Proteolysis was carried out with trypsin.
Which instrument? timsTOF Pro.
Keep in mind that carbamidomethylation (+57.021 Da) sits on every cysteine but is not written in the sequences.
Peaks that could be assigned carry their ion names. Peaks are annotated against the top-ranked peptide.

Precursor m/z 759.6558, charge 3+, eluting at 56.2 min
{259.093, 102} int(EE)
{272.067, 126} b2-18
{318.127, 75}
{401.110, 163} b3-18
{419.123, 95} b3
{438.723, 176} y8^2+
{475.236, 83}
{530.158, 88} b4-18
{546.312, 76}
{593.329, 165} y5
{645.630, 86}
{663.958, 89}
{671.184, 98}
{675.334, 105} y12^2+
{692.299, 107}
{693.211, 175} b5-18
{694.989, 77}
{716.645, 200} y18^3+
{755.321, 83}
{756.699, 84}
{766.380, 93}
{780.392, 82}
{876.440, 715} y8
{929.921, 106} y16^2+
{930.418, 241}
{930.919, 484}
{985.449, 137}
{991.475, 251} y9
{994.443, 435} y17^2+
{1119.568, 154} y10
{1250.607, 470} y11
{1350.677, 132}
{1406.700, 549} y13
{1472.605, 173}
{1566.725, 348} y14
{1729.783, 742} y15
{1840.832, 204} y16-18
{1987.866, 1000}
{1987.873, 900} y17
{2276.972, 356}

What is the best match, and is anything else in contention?
ECEEYCGVMKDPGEGEFLK
Reliability: 0.99
Also possible: -